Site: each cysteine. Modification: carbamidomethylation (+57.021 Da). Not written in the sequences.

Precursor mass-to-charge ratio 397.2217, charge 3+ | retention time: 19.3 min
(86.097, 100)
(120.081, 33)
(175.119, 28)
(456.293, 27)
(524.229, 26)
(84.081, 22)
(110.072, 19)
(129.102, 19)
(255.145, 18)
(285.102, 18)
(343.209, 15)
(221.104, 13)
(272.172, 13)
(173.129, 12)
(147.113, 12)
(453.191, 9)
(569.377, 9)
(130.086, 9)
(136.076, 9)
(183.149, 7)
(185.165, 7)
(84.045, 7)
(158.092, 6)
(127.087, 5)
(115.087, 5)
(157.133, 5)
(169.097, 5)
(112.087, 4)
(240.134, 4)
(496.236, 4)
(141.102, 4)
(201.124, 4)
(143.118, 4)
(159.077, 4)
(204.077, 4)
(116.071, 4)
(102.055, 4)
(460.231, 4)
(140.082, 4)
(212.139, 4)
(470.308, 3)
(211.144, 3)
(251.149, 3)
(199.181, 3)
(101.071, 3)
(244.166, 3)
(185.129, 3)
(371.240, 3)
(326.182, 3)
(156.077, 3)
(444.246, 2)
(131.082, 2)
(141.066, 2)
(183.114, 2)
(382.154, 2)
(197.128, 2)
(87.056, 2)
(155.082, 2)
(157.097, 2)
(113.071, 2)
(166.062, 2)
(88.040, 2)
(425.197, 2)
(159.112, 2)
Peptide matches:
  M(+15.99)HPAAPLLAPR - 98%
Mods: oxidation on M1
Molecular formula: C53H88N16O13S
Monoisotopic mass: 1188.6437 Da
Matched intensity: 62%
Bonds covered: 9 of 10
Measured neutral mass: 1188.643 Da
Stretches of unproven order: M1-H2
Fragment annotation:
175.12 y1
272.17 y2
343.21 y3
456.29 y4
569.38 y5
285.10 b2
382.15 b3
453.19 b4
524.23 b5
158.09 y1-NH3
255.15 y2-NH3
326.18 y3-NH3
221.10 b2-CH4SO
460.23 b5-CH4SO
425.20 a4
496.24 a5
141.10 internal-PA-CO
157.13 internal-LA-CO
169.10 internal-PA
183.15 internal-PL-CO
185.13 internal-LA
211.14 internal-PL
240.13 internal-PAA
86.10 imm. L/I
110.07 imm. H
112.09 imm. R-NH3

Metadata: The digest was prepared with trypsin. Fragmentation type: HCD.